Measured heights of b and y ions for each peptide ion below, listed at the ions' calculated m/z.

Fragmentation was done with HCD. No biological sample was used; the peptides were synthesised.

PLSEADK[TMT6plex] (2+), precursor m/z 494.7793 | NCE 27
- 211.144,47 (b2)
- 298.176,16 (b3)
- 376.276,22 (y1)
- 389.711,4 (y5++)
- 427.219,13 (b4)
- 446.253,6 (y6++)
- 491.303,30 (y2)
- 498.256,8 (b5)
- 562.340,36 (y3)
- 613.283,5 (b6)
- 691.382,16 (y4)
- 778.414,100 (y5)
- 891.498,11 (y6)

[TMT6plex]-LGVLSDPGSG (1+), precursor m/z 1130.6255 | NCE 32
- 317.146,5 (y4)
- 343.254,8 (b1)
- 400.276,10 (b2)
- 499.344,26 (b3)
- 612.428,20 (b4)
- 699.460,12 (b5)
- 814.487,100 (b6)
- 968.561,2 (b8)
- 1055.593,2 (b9)

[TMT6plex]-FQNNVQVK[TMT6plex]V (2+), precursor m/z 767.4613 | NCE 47
- 377.239,100 (b1)
- 475.344,56 (y2)
- 505.297,54 (b2)
- 574.413,22 (y3)
- 619.340,49 (b3)
- 702.471,15 (y4)
- 733.383,78 (b4)
- 801.540,4 (y5)
- 832.451,29 (b5)
- 960.510,22 (b6)
- 1059.578,5 (b7)

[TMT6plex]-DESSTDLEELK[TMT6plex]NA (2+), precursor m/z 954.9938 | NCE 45
- 345.197,100 (b1)
- 474.240,46 (b2)
- 561.272,21 (b3)
- 561.356,15 (y3)
- 648.304,13 (b4)
- 674.440,6 (y4)
- 749.352,7 (b5)
- 803.482,3 (y5)
- 864.378,74 (b6)
- 932.525,2 (y6)
- 977.462,10 (b7)
- 1045.609,2 (y7)
- 1106.505,14 (b8)
- 1235.548,9 (b9)
- 1348.632,1 (b10)

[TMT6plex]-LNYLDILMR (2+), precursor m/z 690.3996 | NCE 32
- 175.119,31 (y1)
- 306.159,3 (y2)
- 343.254,21 (b1)
- 419.243,3 (y3)
- 457.297,7 (b2)
- 532.328,86 (y4)
- 620.361,10 (b3)
- 647.354,3 (y5)
- 733.445,7 (b4)
- 760.439,3 (y6)
- 848.472,100 (b5)
- 923.502,7 (y7)
- 961.556,31 (b6)
- 1037.545,28 (y8)
- 1074.640,24 (b7)
- 1205.680,14 (b8)